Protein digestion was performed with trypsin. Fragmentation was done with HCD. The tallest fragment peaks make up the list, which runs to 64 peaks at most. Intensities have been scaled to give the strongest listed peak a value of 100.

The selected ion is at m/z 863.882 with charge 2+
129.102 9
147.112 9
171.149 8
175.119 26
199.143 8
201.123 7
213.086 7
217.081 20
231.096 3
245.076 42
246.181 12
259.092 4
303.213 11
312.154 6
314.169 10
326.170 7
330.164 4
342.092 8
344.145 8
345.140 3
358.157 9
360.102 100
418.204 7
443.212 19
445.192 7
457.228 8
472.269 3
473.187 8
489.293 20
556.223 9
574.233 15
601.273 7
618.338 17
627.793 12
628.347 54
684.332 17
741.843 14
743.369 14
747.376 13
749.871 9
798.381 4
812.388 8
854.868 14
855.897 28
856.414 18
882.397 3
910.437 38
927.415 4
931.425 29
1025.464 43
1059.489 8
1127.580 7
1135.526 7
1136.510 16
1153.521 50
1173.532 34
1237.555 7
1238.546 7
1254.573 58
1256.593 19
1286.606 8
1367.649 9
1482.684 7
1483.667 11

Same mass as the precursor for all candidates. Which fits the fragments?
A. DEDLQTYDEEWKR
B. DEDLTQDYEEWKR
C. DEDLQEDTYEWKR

Selected: B, DEDLTQDYEEWKR. How many b and y ions match? 15 for A, 18 for B and 13 for C.

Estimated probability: 99%
Interpreted peaks:
- 360.102: b3
- 1254.573: y9
- 1153.521: y8
- 1025.464: y7
- 245.076: b2
- 910.437: y6
- 175.119: y1
- 489.293: y3
- 217.081: a2
- 684.332: y10^2
- 618.338: y4
- 1136.510: y8-NH3
- 574.233: b5
- 854.868: p-H2O^2
- 741.843: y11^2
- 747.376: y5
- 627.793: y9^2
- 303.213: y2
- 556.223: b5-H2O
- 358.157: EDL internal
- 1367.649: y10
- 473.187: b4
- 342.092: b3-H2O
- 445.192: a4
- 1482.684: y11
- 1237.555: y9-NH3
- 1135.526: y8-H2O
- 312.154: DLT-H2O internal
- 330.164: DLT internal
- 259.092: EE internal
- 231.096: EE-CO internal
- 472.269: y3-NH3
- 345.140: TQD internal